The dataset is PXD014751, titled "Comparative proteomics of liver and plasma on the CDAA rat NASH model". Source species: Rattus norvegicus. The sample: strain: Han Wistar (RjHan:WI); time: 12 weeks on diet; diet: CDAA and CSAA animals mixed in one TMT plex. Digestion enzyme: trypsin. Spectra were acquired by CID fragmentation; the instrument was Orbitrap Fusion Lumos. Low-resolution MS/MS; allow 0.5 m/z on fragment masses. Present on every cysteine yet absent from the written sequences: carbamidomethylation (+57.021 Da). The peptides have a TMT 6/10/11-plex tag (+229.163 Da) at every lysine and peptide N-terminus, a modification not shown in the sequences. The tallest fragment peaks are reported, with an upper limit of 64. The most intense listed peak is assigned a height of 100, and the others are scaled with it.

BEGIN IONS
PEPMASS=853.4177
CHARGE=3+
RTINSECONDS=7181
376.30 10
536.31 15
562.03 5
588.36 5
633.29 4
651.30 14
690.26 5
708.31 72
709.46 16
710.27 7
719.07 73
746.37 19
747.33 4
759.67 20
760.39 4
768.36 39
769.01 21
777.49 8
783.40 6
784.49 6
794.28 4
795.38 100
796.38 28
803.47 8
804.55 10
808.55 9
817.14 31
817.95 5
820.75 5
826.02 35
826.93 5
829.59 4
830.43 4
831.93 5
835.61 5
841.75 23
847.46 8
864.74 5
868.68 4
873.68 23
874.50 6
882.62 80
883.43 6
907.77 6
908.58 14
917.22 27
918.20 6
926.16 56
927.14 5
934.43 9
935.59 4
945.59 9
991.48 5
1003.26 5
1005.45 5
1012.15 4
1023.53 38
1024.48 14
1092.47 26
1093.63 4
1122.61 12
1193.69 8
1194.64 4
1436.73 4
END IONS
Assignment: QM(+15.99)QLTSGTTNEVDISGDCK (prob. 0.99)
Mods: oxidation on M2
Molecular formula: C98[13C]8H178N26[15N]2O40S2
Monoisotopic mass: 2557.2406 Da
Error: -3.6 ppm
Intensity explained: 79%
Backbone bonds with an ion: 13 of 18
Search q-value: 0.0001
Protein match: Microsomal triglyceride transfer protein large subunit (Mttp, D4A1W8)
Position in protein: 157-175
Measured neutral mass: 2557.231 Da
Cleavage: one end was not made by the enzyme
Order not fixed by the main ion series: Q1-L4, N10-E11
Marked peaks:
mz,ion
376.30,y1 +K
536.31,y2 +C
651.30,y3 +D
708.31,y4 +G
795.38,y5 +S
908.58,y6 +I
1023.53,y7 +D
1122.61,y8 +V
746.37,b4
847.46,b5 +T
934.43,b6 +S
991.48,b7 +G
1193.69,b9 +TT
1436.73,b11 +NE
719.07,b11++
768.36,b12++ +V
826.02,b13++ +D
882.62,b14++ +I
926.16,b15++ +S
1012.15,b17++ +GD
690.26,y4-H2O
1005.45,y7-H2O
830.43,b5-NH3
588.36,b9-H2O++
759.67,b12-H2O++
817.14,b13-H2O++
873.68,b14-H2O++
917.22,b15-H2O++
945.59,b16-H2O++
709.46,y4 M+1
747.33,b4 M+1
796.38,y5 M+1
935.59,b6 M+1
1024.48,y7 M+1
1194.64,b9 M+1